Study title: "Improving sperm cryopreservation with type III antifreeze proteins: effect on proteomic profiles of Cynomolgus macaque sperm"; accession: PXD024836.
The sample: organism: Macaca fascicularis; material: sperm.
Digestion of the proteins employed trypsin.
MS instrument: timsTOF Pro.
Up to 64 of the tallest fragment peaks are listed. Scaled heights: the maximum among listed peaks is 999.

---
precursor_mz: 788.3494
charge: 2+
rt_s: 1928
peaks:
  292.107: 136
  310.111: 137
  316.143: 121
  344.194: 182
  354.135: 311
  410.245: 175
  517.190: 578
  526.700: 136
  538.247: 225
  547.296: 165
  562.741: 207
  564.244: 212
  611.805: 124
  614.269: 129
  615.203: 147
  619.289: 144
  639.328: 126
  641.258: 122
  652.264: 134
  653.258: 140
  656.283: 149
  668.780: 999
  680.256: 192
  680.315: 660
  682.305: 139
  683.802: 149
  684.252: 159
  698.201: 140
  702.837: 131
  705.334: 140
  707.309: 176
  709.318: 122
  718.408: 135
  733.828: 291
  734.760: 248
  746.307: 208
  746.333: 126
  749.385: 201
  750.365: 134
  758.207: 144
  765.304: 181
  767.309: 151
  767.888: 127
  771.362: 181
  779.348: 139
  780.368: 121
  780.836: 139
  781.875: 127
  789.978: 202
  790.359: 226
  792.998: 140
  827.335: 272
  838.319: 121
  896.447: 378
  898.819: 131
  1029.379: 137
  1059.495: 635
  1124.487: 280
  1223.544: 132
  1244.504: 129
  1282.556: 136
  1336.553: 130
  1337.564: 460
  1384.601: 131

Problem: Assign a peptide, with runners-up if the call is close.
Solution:
- TDHYYFSDLTTGR [almost certain, 99%]

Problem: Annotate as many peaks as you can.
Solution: y11(2+) (680.315); y9 (1059.495); b4 (517.190); y8 (896.447); b3 (354.135); b9-18 (1124.487); b6 (827.335); b9-18(2+) (562.741); y7 (749.385); b5 (680.256); prec-18(2+) (779.348); b8 (1029.379); a5 (652.264)

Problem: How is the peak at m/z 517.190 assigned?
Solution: For m/z 517.190, the assignment is b4: the first 4 residues (TDHY), charge 1+.

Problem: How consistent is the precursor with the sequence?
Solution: Since the calculated m/z is 788.3573, the error works out to -10.1 ppm.

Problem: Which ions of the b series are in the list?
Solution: b3, b4, b5, b6 and b8.